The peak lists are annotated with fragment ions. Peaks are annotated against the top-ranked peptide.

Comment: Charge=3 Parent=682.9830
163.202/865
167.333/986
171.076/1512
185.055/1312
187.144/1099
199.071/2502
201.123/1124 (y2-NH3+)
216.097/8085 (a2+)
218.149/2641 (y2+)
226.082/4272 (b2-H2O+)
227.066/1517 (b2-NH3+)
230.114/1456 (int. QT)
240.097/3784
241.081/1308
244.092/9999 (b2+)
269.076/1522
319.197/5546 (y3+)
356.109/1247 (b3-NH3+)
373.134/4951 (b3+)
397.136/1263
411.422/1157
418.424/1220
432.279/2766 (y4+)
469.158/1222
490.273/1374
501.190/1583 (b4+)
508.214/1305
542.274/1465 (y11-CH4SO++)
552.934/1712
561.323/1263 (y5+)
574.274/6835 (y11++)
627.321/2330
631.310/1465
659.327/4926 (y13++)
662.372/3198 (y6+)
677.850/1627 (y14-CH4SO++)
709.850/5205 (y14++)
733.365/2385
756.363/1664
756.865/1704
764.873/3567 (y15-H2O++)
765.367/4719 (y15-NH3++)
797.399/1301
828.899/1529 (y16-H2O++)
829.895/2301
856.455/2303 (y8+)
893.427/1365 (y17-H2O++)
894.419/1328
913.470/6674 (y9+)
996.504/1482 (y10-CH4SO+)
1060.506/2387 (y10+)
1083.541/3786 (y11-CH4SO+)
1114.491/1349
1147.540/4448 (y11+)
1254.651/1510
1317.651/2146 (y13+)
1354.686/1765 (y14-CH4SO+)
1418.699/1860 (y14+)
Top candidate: NEEQQTGLSM(ox)GGHTEITAK - 0.99
Elemental formula: C82H135N25O34S
Calculated mass: 2045.9324 Da
Mass error: -2.6 ppm
Cleavages seen: 14 of 18
Protein: 3-ketoacyl-CoA thiolase (Fjoh_3321, A5FEN3)
Position in protein: 170-188
Protein's organism: Flavobacterium johnsoniae
Precursor neutral mass: 2045.927 Da

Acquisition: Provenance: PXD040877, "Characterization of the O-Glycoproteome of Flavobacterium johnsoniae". The material is from Flavobacterium johnsoniae UW101. Recorded for this sample: strain: UW101; extract: SDS-PAGE gel bands, trypsin digest. The peptides result from digestion with trypsin. The instrument in this experiment was Orbitrap Fusion Lumos.